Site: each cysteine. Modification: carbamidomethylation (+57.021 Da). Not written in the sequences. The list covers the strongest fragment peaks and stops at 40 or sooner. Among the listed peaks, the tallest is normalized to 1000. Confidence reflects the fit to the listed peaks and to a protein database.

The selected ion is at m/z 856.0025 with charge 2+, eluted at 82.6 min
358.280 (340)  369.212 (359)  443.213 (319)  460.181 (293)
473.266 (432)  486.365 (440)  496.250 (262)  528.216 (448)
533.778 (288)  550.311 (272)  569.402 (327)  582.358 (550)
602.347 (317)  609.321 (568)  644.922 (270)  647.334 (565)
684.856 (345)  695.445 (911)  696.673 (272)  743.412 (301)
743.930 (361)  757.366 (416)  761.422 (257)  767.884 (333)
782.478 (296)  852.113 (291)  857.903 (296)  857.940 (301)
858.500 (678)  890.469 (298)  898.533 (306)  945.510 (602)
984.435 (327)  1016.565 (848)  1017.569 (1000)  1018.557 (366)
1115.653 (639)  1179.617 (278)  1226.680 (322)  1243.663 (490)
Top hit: LLLQQVASQEDILLK
Probability: 90%
Monoisotopic mass: 1709.9927 Da | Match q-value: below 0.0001 | Neutral mass: 1709.990 Da
Annotated peaks: 486.365 is y4; 858.500 is y7; 473.266 is y8++; 1016.565 is y9; 695.445 is b6; 1017.569 is y9 isotope

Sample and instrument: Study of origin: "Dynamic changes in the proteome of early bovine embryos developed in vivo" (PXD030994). The sample was sourced from Bos taurus. Protein cleavage by trypsin. Instrument = timsTOF Pro.